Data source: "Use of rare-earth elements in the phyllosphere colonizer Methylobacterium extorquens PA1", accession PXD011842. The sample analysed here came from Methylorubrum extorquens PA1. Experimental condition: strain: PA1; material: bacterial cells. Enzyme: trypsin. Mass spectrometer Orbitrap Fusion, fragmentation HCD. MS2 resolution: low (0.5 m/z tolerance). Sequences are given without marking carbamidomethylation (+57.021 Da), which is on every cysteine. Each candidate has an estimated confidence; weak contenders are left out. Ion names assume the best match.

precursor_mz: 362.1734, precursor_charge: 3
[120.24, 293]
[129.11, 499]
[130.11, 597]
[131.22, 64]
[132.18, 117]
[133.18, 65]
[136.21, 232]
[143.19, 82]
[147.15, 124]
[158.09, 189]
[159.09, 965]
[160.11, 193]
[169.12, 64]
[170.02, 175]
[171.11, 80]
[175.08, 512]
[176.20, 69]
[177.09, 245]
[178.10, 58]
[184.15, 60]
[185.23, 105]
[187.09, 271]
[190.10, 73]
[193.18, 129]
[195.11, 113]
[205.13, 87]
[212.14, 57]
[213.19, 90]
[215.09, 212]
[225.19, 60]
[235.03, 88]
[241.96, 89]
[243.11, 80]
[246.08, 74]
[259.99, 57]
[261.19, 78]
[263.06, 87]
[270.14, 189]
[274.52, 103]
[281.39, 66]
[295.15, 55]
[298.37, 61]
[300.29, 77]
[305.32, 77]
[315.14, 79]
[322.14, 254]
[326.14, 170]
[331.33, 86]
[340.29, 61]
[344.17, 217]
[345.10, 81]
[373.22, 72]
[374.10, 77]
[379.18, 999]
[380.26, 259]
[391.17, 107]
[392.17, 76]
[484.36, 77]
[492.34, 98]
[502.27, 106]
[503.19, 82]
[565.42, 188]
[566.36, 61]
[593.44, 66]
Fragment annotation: 175.08 (y1+) | 322.14 (y2+) | 379.18 (y3+) | 190.10 (y3++) | 391.17 (b3+) | 158.09 (y1-NH3+) | 374.10 (b3-NH3+) | 159.09 (imm(W)) | 380.26 (y3+ M+1)
Best candidate: KMMEWGFR 0.98
PTMs: none
Error: -0.9 ppm
Precursor neutral mass: 1083.498 Da
Order not shown by the fragments: K1-M3, E4-W5